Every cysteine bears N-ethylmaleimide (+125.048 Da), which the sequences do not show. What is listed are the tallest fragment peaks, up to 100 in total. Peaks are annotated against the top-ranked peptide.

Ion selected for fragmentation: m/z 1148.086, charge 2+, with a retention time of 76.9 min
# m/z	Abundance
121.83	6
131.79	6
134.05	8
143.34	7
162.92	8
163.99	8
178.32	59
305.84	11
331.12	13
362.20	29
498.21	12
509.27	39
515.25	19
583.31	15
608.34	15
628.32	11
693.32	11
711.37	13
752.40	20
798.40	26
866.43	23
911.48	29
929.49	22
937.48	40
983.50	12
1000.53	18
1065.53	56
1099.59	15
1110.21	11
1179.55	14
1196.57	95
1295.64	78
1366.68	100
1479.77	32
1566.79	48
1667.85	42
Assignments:
362.20,y3 +TNK
509.27,y4 +F
608.34,y5 +V
752.40,y7 +GS
866.43,y8 +N
937.48,y9 +A
1065.53,y10 +Q
1196.57,y11 +M
1295.64,y12 +V
1366.68,y13 +A
1479.77,y14 +L
1566.79,y15 +S
1667.85,y16 +T
515.25,b5
628.32,b6 +L
929.49,b9 +TSL
1000.53,b10 +A
1099.59,b11 +V
1179.55,y11-NH3
498.21,b5-NH3
711.37,b7-H2O
798.40,b8-H2O
911.48,b9-H2O
983.50,b10-NH3
331.12,int SEN
Possible sequences:
1. IASENLTSLAVMQANGSVFTNK - very high, 99%
Chemical formula: C98H163N27O34S | Calculated mass: 2294.1576 Da | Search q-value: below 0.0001 | Cleavage: one end was not made by the enzyme

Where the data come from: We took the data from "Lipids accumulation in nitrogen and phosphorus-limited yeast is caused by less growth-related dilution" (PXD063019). Species listed for the study: Yarrowia lipolytica and Rhodotorula toruloides. Conditions of this sample: strain: IFO0880; material: cells; method: label-free data-dependent acquisition, Orbitrap Fusion Lumos. Digestion enzyme: trypsin. Fragmentation: HCD.